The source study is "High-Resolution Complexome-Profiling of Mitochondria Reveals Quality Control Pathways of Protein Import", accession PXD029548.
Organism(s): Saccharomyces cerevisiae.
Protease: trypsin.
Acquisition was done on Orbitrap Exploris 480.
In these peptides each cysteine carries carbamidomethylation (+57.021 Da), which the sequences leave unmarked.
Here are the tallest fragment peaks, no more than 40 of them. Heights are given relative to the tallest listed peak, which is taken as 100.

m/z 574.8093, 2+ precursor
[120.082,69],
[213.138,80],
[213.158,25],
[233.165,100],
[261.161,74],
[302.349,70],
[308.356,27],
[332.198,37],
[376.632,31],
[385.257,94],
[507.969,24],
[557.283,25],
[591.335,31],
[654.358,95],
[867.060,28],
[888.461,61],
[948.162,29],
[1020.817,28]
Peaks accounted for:
y3	385.257
y6	654.358
y8	888.461
b2	261.161
b3	332.198
a2	233.165
immonium F	120.082
Best candidate: FIAYPGDPLR
Estimated confidence: 0.90
Modified residues: none
Monoisotopic mass: 1147.6026 Da
Cleavages seen: 4 of 9
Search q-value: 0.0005
Source protein: tRNA-splicing endonuclease subunit SEN34 (SEN34, P39707)
Protein positions: 206-215
Order not shown by the fragments: F1-I2, P5-D7, P8-R10